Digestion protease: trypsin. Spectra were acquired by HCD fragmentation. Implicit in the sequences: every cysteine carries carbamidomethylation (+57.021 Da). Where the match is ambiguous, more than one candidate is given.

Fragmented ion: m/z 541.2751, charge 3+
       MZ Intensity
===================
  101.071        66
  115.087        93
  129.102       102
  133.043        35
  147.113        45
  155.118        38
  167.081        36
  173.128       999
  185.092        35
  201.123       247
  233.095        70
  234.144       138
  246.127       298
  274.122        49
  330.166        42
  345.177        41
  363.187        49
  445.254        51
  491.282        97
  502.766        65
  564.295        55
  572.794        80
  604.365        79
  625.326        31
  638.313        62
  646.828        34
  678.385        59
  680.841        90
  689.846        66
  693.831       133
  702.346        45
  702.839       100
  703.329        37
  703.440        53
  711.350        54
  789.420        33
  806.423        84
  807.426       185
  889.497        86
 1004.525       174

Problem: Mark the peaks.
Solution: {"y_1": 147.113, "y_2": 234.144, "y_3": 363.187, "y_4": 491.282, "y_5": 604.365, "y_6": 703.440, "y_8": 889.497, "y_8 2+": 445.254, "y_9": 1004.525, "y_9 2+": 502.766, "y_11 2+": 646.828, "y_12 2+": 711.350, "b_2": 201.123, "b_3": 330.166, "y_1-H2O": 129.102, "y_3-H2O": 345.177, "y_10-NH3 2+": 572.794, "y_11-NH3 2+": 638.313, "y_12-H2O 2+": 702.346, "y_12-NH3 2+": 702.839, "a_2": 173.128}

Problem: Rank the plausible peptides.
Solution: TVEMR(+0.98)DGEVIKESK
Chance of being right: 90%

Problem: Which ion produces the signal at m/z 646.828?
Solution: m/z 646.828, ion y_11 2+, the last 11 residues (MRDGEVIKESK), charge 2+.

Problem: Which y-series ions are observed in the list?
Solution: y1, y2, y3, y4, y5, y6, y8, y9, y11 and y12.

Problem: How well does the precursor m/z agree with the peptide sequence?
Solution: Theoretical m/z 541.2749; mass error +0.4 ppm.

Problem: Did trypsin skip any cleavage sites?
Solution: 1, namely after K11.